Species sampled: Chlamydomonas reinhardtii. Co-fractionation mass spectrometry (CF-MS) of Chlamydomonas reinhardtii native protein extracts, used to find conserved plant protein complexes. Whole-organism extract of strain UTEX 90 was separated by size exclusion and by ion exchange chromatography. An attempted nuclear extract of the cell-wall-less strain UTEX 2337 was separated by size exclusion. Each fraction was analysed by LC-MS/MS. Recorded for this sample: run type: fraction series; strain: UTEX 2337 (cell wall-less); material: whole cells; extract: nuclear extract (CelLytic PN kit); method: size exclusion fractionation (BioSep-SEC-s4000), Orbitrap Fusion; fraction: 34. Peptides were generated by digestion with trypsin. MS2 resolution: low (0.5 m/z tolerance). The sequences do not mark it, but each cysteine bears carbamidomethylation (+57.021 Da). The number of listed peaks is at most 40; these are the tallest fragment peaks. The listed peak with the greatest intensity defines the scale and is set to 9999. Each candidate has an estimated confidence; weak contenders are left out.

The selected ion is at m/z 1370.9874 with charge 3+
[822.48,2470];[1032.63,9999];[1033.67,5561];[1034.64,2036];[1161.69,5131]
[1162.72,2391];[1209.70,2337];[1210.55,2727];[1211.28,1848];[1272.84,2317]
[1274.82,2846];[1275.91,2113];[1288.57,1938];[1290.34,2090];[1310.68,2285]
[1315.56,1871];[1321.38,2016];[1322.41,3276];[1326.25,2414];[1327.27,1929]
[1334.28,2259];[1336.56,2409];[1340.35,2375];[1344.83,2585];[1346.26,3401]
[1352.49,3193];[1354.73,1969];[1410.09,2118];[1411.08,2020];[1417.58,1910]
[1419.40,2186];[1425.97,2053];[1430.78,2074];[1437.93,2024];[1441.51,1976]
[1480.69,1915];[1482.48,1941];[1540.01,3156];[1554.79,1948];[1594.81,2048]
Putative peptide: LEACKGGCFSVTGILFQLDNGPDNELLEPIFANMPSR selected as M+1 [40%]; else LEACKGGCFSVTGILFQLDN[Deamidated]GPDNELLEPIFANMPSR [15%]
Observed mass: 4109.940 Da (M+1 peak)
Assignments (first sequence): 1032.63 = y9, 1033.67 = y9 13C, 1161.69 = y10, 1540.01 = b28++, 1274.82 = y11, 822.48 = y7, 1162.72 = y10 13C, 1209.70 = b11, 1310.68 = b12, 1275.91 = y11 13C, 1290.34 = y35+++, 1480.69 = b14